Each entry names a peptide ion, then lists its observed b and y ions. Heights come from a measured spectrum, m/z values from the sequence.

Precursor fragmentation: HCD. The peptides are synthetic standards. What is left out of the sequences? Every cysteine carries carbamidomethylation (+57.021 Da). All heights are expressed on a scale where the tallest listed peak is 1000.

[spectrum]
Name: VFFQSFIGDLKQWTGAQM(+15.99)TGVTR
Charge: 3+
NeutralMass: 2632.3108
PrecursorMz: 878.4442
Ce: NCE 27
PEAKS
175.119 : 88 y_1
247.144 : 331 b_2
394.213 : 146 b_3
522.271 : 85 b_4
680.340 : 75 y_6
796.914 : 78 y_14^2+
808.398 : 90 y_7
879.435 : 1000 y_8
882.939 : 425 y_16^2+
936.457 : 192 y_9
939.481 : 236 y_17^2+
977.497 : 106 b_17^2+
1013.015 : 119 y_18^2+
1037.504 : 250 y_10
1056.531 : 375 y_19^2+
1120.560 : 195 y_20^2+
1194.094 : 152 y_21^2+

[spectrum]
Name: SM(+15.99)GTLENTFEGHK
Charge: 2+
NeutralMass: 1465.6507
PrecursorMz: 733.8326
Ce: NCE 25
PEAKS
147.113 : 151 y_1
235.075 : 786 b_2
284.172 : 100 y_2
292.096 : 203 b_3
341.193 : 350 y_3
393.144 : 405 b_4
470.236 : 191 y_4
506.228 : 138 b_5
537.764 : 47 y_9^2+
588.288 : 45 y_10^2+
616.799 : 609 y_11^2+
617.304 : 508 y_5
635.271 : 138 b_6
660.780 : 93 b_12^2+
690.317 : 225 y_12^2+
718.352 : 289 y_6
749.313 : 54 b_7
832.395 : 639 y_7
850.361 : 49 b_8
961.437 : 816 y_8
997.430 : 16 b_9
1074.521 : 620 y_9
1126.472 : 54 b_10
1175.569 : 195 y_10
1183.494 : 14 b_11
1232.591 : 1000 y_11
1320.552 : 70 b_12

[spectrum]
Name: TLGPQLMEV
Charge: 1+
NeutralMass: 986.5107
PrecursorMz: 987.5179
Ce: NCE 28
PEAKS
247.129 : 59 y_2
272.160 : 80 b_3
378.169 : 51 y_3
491.253 : 73 y_4
497.272 : 607 b_5
610.356 : 1000 b_6
619.312 : 70 y_5
716.365 : 969 y_6
741.396 : 639 b_7
773.386 : 812 y_7
870.439 : 400 b_8
886.470 : 92 y_8

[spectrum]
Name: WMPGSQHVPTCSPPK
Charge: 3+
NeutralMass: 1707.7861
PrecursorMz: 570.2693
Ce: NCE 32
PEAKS
147.113 : 91 y_1
171.113 : 20 y_3^2+
244.166 : 109 y_2
318.127 : 96 b_2
341.218 : 352 y_3
393.694 : 103 y_7^2+
428.250 : 48 y_4
561.263 : 35 b_10^2+
588.281 : 40 y_5
619.303 : 38 y_11^2+
647.814 : 58 y_12^2+
689.329 : 47 y_6
696.340 : 1000 y_13^2+
761.861 : 65 y_14^2+
786.381 : 731 y_7
885.450 : 116 y_8
1022.509 : 83 y_9

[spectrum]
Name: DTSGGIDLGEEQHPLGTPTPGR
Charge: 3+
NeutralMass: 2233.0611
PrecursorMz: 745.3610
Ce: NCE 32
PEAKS
175.119 : 53 y_1
217.082 : 200 b_2
264.150 : 9 y_5^2+
304.114 : 7 b_3
329.193 : 156 y_3
361.135 : 12 b_4
418.157 : 162 b_5
430.241 : 9 y_4
448.253 : 40 y_9^2+
516.783 : 72 y_10^2+
527.294 : 306 y_5
531.241 : 62 b_6
580.812 : 23 y_11^2+
628.341 : 67 y_6
645.333 : 57 y_12^2+
646.268 : 24 b_7
685.363 : 219 y_7
709.855 : 61 y_13^2+
738.365 : 550 y_14^2+
759.352 : 14 b_8
794.908 : 365 y_15^2+
798.447 : 78 y_8
852.421 : 576 y_16^2+
895.500 : 1000 y_9
908.963 : 124 y_17^2+
937.474 : 134 y_18^2+
965.984 : 178 y_19^2+
1009.500 : 155 y_20^2+
1032.558 : 172 y_10
1160.617 : 53 y_11
1289.660 : 45 y_12
1418.702 : 14 y_13
1475.724 : 46 y_14

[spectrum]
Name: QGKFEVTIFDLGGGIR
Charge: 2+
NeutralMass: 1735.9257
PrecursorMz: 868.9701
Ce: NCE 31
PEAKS
175.119 : 75 y_1
186.087 : 26 b_2
314.182 : 75 b_3
345.224 : 16 y_3
402.246 : 44 y_4
459.267 : 113 y_5
461.251 : 112 b_4
572.352 : 381 y_6
590.293 : 109 b_5
687.378 : 185 y_7
689.362 : 127 b_6
776.430 : 240 y_14^2+
790.409 : 23 b_7
804.941 : 72 y_15^2+
834.447 : 573 y_8
903.493 : 23 b_8
947.531 : 329 y_9
1048.579 : 1000 y_10
1147.647 : 477 y_11
1165.589 : 18 b_10
1276.690 : 438 y_12
1278.673 : 17 b_11
1423.758 : 500 y_13
1608.874 : 19 y_15

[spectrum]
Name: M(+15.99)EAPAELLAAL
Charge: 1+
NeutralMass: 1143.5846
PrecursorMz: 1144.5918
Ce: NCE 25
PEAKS
203.139 : 4 y_2
277.085 : 65 b_2
348.122 : 187 b_3
387.260 : 8 y_4
445.175 : 22 b_4
500.344 : 18 y_5
516.212 : 93 b_5
629.387 : 23 y_6
645.255 : 249 b_6
758.339 : 650 b_7
797.477 : 442 y_8
868.514 : 101 y_9
871.423 : 885 b_8
942.460 : 1000 b_9
997.556 : 7 y_10
1013.497 : 866 b_10

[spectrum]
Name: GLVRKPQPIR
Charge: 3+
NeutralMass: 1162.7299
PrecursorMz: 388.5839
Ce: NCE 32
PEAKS
171.113 : 115 b_2
175.119 : 327 y_1
193.132 : 78 y_3^2+
270.181 : 18 b_3
288.203 : 74 y_2
305.687 : 46 y_5^2+
326.219 : 30 b_6^2+
369.735 : 40 y_6^2+
385.256 : 1000 y_3
390.248 : 13 b_7^2+
426.282 : 151 b_4
438.774 : 11 b_8^2+
447.785 : 173 y_7^2+
497.319 : 848 y_8^2+
513.314 : 73 y_4
553.861 : 28 y_9^2+
554.377 : 204 b_5
610.367 : 237 y_5
738.462 : 54 y_6
779.489 : 30 b_7

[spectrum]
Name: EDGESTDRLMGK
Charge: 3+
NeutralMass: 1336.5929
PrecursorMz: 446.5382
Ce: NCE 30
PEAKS
147.113 : 336 y_1
204.134 : 266 y_2
245.077 : 18 b_2
302.684 : 74 y_5^2+
335.175 : 96 y_3
360.197 : 158 y_6^2+
410.721 : 284 y_7^2+
448.259 : 25 y_4
454.237 : 1000 y_8^2+
518.758 : 101 y_9^2+
547.269 : 376 y_10^2+
604.360 : 65 y_5
604.782 : 92 y_11^2+
719.387 : 95 y_6
820.435 : 77 y_7
907.467 : 116 y_8

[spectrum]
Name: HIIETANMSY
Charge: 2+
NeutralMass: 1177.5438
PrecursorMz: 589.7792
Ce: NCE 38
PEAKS
182.081 : 1000 y_1
251.150 : 836 b_2
269.113 : 563 y_2
297.666 : 32 b_5^2+
364.234 : 299 b_3
455.726 : 37 b_8^2+
493.277 : 305 b_4
594.325 : 261 b_5
665.362 : 392 b_6
779.405 : 722 b_7
910.445 : 71 b_8

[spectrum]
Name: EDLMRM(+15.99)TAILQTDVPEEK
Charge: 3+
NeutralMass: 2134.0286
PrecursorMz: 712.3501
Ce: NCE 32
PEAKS
147.113 : 70 y_1
245.077 : 63 b_2
276.155 : 124 y_2
358.161 : 21 b_3
405.198 : 26 y_3
409.201 : 24 y_7^2+
447.196 : 24 b_7^2+
473.230 : 18 y_8^2+
482.715 : 130 b_8^2+
502.251 : 1000 y_4
539.257 : 51 b_9^2+
601.319 : 255 y_5
645.302 : 17 b_5
716.346 : 185 y_6
817.394 : 468 y_7
817.400 : 468 b_14^2+
945.452 : 255 y_8
964.423 : 400 b_8
1058.536 : 177 y_9
1077.507 : 464 b_9
1171.620 : 25 y_10
1190.591 : 118 b_10

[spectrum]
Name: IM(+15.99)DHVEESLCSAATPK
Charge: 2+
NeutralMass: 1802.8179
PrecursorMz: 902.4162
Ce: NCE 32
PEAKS
147.113 : 209 y_1
244.166 : 1000 y_2
345.213 : 199 y_3
376.154 : 110 b_3
513.213 : 200 b_4
612.281 : 247 b_5
714.843 : 133 y_13^2+
741.324 : 122 b_6
772.357 : 159 y_14^2+
1063.509 : 136 y_10
1070.482 : 136 b_9
1192.551 : 657 y_11
1230.513 : 151 b_10
1291.620 : 278 y_12
1459.619 : 141 b_13

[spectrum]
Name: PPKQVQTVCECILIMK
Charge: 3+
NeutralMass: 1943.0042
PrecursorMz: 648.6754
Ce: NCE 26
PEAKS
147.113 : 182 y_1
278.153 : 229 y_2
390.224 : 151 b_7^2+
391.237 : 138 y_3
439.758 : 210 b_8^2+
451.266 : 24 b_4
504.321 : 142 y_4
519.774 : 45 b_9^2+
533.758 : 217 y_8^2+
583.293 : 43 y_9^2+
584.295 : 43 b_10^2+
617.405 : 91 y_5
664.310 : 48 b_11^2+
678.393 : 103 b_6
720.852 : 116 b_12^2+
777.436 : 326 y_6
779.441 : 164 b_7
833.936 : 95 b_14^2+
878.509 : 228 b_8
906.479 : 371 y_7
923.983 : 171 y_15^2+
1066.509 : 1000 y_8
1165.578 : 99 y_9
1266.625 : 101 y_10